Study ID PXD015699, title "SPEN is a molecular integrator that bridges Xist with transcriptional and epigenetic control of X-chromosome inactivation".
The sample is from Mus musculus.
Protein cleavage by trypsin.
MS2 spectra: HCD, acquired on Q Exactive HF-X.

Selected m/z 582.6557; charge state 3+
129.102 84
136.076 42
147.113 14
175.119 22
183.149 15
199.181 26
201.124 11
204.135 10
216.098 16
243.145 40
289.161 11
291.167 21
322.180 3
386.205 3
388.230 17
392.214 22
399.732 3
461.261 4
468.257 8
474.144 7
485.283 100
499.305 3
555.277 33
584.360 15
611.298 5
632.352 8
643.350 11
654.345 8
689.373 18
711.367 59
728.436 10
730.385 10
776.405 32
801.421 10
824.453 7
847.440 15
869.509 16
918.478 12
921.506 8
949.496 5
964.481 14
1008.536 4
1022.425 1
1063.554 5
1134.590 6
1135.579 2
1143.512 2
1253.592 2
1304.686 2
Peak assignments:
- y1 +K, 147.11
- y5, 643.35
- y5^2+, 322.18
- y6 +S, 730.39
- y7 +A, 801.42
- y8 +Y, 964.48
- y9 +V, 1063.55
- y10 +A, 1134.59
- y12 +GL, 1304.69
- y1-H2O, 129.10
- y7-H2O^2+, 392.21
- a2, 199.18
- LSQG internal, 386.21
- immonium Y, 136.08
Proposed sequence: LLSQGLAVYASPENRK (near certain)
Mods: none | Formula: C77H128N22O24 | Theoretical neutral mass: 1744.9472 Da | Intensity explained: 31% | Bonds covered: 8 of 15 | Source protein: Large ribosomal subunit protein bL9m (Mrpl9, Q99N94) | Location: 120-135 | Organism: Mus musculus | Residues the ladder does not order: L1-Q4, G5-L6, P12-R15